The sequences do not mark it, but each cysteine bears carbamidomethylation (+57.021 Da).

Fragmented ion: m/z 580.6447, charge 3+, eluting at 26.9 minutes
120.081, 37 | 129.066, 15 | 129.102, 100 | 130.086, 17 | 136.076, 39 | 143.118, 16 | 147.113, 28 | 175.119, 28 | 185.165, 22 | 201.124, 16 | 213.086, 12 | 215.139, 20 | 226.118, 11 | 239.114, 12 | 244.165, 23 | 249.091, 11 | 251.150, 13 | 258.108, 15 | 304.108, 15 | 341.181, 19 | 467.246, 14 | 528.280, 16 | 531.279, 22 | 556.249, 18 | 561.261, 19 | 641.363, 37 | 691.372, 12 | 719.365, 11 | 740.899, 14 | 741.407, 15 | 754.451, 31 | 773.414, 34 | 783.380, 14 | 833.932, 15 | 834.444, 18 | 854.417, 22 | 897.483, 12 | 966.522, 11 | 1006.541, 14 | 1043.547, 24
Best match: HLSAM[Oxidation]IGGAIGENVQVK (good, 90%)
Modified residues: oxidation on M5 | Formula: C74H126N22O24S | Theoretical neutral mass: 1738.9036 Da | Matched intensity: 29% | Backbone bonds with an ion: 6 of 16 | Order not fixed by the main ion series: H1-L2, S3-M5, I6-G8, G11-V16
Fragment annotation:
mz,ion
129.102,y1-H2O
130.086,y1-NH3
147.113,y1
251.150,b2
556.249,b5
773.414,y7
783.380,b8
854.417,b9

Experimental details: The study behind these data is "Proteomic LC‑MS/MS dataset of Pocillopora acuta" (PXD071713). Sample from Pocillopora acuta. The protein sample was treated with trypsin for digestion. Acquisition: HCD on Q Exactive HF.